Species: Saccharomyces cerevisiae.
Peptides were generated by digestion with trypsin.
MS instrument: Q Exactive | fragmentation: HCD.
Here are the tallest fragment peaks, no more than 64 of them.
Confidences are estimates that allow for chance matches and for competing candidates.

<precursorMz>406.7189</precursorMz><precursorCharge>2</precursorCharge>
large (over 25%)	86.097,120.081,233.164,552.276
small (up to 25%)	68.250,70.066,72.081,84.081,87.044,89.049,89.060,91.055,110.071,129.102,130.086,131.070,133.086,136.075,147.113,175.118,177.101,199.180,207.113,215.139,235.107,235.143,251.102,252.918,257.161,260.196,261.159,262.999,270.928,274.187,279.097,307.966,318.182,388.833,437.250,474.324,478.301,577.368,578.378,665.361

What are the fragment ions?
imm(K-NH3) at 84.081; imm(L/I) at 86.097; imm(F) at 120.081; y1-H2O at 129.102; y1-NH3 at 130.086; y1 at 147.113; a2 at 207.113; b2 at 235.107; y2 at 261.159; y3 at 318.182; b5 at 552.276; y6 at 665.361

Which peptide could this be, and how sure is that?
FSLFGNK - 90%

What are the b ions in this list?
b2 and b5.

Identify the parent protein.
Eisosome protein SEG2 (SEG2, P34250), residues 1051 to 1057.

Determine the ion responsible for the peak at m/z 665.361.
m/z 665.361 represents y6, namely the last 6 residues (SLFGNK), charge 1+.